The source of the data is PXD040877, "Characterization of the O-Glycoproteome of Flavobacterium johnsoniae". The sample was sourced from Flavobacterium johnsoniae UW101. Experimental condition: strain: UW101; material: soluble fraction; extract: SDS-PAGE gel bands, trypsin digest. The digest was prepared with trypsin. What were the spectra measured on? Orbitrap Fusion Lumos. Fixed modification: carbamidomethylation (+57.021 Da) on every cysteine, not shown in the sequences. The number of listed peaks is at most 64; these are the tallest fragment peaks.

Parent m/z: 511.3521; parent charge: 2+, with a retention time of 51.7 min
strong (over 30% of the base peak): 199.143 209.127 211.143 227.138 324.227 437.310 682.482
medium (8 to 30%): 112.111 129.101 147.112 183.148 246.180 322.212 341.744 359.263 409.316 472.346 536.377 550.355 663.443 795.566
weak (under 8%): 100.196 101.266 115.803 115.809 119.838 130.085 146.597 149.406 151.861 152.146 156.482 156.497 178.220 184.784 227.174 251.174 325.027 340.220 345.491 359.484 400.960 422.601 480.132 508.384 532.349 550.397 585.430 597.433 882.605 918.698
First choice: (+26)-ISIPLLIVK (very likely)
Modified residues: an acetaldehyde adduct on the N-terminus | Intensity explained: 86% | Bond coverage: 8 of 8 | Taxon: Flavobacterium johnsoniae | Order not fixed by the main ion series: none
Assigned peaks:
147.112	y1
246.180	y2
359.263	y3
472.346	y4
585.430	y5
682.482	y6
341.744	y6 2+
795.566	y7
882.605	y8
227.138	b2
340.220	b3
550.355	b5
663.443	b6
129.101	y1-H2O
130.085	y1-NH3
209.127	b2-H2O
322.212	b3-H2O
532.349	b5-H2O
112.111	a1
199.143	a2
183.148	int. IP-CO
211.143	int. IP
227.174	int. LL
324.227	int. IPL
437.310	int. IPLL
536.377	int. PLLIV